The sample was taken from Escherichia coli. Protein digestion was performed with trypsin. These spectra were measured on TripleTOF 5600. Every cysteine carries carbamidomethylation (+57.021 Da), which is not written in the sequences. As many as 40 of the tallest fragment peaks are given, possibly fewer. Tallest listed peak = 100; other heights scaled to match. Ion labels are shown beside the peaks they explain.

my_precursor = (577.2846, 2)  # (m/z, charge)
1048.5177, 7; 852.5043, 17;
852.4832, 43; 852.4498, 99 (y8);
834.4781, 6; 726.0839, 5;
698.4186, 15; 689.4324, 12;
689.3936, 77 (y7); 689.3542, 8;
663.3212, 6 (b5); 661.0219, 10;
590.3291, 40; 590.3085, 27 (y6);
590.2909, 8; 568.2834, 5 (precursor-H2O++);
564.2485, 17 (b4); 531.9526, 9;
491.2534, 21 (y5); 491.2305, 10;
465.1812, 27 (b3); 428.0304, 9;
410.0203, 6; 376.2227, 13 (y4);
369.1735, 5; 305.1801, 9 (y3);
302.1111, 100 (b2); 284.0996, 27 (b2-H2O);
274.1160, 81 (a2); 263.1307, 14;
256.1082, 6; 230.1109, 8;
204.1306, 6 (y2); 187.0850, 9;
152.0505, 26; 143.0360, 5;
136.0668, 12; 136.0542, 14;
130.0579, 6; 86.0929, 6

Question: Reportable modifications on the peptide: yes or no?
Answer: No, none.

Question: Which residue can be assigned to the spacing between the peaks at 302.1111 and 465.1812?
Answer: The two peaks differ by 163.0701; this matches tyrosine (Y), residue mass 163.0633.

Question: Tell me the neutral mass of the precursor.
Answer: Using (m/z − 1.00728) × 2, the mass is 1152.555 Da.

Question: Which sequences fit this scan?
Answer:
- DWYVVDATGK (confidence 99%)

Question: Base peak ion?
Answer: The peak at m/z 302.1111 is the ion b2, which here means the first 2 residues (DW), charge 1+.

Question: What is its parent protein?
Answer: Large ribosomal subunit protein uL13 (rplM, P0AA12), residues 14 to 23.

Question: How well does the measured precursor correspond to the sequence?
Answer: Against the calculated m/z of 577.2798, the error is +8.2 ppm.

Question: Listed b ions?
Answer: b2, b3, b4 and b5.